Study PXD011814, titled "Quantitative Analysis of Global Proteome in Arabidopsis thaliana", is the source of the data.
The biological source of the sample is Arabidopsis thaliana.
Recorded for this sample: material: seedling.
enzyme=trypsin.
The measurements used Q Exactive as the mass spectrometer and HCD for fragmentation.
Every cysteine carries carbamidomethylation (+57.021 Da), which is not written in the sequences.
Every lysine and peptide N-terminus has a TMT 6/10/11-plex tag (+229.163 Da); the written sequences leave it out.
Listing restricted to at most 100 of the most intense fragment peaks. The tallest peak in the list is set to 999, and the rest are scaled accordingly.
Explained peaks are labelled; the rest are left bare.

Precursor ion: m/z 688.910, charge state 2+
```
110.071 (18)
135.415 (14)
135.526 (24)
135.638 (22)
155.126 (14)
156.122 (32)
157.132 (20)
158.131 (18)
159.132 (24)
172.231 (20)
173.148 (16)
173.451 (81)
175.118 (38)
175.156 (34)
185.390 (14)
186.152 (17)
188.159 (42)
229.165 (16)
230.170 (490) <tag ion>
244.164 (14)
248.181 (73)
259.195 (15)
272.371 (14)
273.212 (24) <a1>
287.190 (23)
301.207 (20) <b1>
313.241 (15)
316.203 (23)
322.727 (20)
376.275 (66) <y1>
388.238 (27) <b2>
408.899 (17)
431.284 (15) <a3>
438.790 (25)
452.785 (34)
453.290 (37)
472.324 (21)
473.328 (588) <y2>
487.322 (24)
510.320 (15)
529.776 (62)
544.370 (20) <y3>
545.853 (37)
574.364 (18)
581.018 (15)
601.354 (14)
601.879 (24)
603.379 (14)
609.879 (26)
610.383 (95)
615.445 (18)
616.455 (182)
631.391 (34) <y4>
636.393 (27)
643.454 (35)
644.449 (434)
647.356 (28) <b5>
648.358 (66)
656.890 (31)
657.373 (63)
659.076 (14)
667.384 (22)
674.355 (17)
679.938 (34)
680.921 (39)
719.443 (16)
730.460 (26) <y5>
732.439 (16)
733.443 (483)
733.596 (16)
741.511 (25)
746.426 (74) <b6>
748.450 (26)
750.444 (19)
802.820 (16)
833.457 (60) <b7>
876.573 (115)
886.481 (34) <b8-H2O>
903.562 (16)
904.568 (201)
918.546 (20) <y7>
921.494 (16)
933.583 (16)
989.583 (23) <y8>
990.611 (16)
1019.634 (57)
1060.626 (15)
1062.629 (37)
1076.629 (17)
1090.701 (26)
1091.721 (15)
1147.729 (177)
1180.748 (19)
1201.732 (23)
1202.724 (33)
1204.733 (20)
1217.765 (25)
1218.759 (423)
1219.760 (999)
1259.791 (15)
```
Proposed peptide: ASASTVSAPK [99%]
Modified residues: only the fixed ones
Matched intensity: 24%
Order not shown by the fragments: S4-T5